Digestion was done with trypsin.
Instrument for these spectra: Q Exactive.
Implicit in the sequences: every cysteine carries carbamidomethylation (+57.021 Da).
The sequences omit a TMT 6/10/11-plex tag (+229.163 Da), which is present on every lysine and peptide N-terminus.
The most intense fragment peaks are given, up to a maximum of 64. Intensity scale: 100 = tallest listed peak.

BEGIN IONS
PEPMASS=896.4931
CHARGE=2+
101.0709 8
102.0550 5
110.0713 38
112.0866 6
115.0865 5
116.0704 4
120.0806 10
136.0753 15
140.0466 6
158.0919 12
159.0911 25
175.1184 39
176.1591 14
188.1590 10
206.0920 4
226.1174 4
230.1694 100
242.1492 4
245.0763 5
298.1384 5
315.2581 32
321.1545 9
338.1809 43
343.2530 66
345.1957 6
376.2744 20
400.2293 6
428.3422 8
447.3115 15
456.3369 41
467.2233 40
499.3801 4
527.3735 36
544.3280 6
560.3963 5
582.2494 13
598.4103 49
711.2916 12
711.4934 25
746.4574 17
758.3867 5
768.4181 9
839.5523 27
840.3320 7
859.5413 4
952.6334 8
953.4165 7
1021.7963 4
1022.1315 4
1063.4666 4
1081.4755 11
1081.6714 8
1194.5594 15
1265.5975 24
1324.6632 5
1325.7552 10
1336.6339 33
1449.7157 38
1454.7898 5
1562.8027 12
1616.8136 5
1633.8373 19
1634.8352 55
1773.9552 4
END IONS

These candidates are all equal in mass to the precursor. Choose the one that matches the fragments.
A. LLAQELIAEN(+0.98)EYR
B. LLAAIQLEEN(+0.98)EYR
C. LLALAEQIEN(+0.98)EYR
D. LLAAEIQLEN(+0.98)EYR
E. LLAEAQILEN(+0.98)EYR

B

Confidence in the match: 99%
Annotated peaks:
101.0709 Imm-Q
102.0550 Imm-E
112.0866 Imm-R-NH3
136.0753 Imm-Y
158.0919 y1-NH3
175.1184 y1
230.1694 tag ion
242.1492 int IQ
245.0763 int EN(+0.98)
315.2581 a1
321.1545 y2-NH3
338.1809 y2
343.2530 b1
428.3422 a2
456.3369 b2
467.2233 y3
499.3801 a3
527.3735 b3
582.2494 y4
598.4103 b4
711.2916 y5
711.4934 b5
839.5523 b6
840.3320 y6
952.6334 b7
953.4165 y7
1063.4666 y8-H2O
1081.4755 y8
1081.6714 b8
1194.5594 y9
1265.5975 y10
1325.7552 b10
1336.6339 y11
1449.7157 y12
1454.7898 b11